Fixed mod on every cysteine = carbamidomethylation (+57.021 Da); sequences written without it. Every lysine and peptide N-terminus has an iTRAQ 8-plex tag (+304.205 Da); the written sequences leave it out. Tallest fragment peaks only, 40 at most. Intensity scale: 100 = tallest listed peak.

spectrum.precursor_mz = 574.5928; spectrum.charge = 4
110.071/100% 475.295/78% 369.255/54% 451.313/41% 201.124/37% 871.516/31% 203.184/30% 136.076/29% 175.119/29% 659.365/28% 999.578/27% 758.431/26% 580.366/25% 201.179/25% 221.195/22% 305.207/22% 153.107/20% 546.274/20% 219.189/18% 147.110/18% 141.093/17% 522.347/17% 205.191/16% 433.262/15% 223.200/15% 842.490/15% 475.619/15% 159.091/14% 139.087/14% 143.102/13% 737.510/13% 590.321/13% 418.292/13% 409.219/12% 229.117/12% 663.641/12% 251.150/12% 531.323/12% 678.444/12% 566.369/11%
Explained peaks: 110.071: H immonium | 175.119: y1 | 251.150: internal LH | 369.255: b1 2+ | 409.219: y3 | 475.295: b3 2+ | 475.619: b7 3+ | 546.274: y4 | 580.366: b5 2+ | 659.365: y5 | 737.510: b1 | 758.431: y6 | 871.516: y7 | 999.578: y8
Peptide candidates: {"KPDPLHQLVLHFSR": "99%"}
Elemental formula: C92[13C]14H171N29[15N]2O25
Precursor error: -2.3 ppm
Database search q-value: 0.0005
Order not shown by the fragments: P2-D3, P4-L5, F12-S13

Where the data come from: The sample analysed here came from Sus scrofa domesticus. Sample conditions: run type: fraction series; strain: Duroc x Landrace x Large White crossbred; material: longissimus dorsi skeletal muscle; multiplexed diets: control (1.31% lysine), lysine deficiency (0.83% lysine), lysine rescue, pooled reference; fraction: 14. The digest was prepared with trypsin. For these measurements the instrument was Orbitrap Fusion and fragmentation was done by HCD.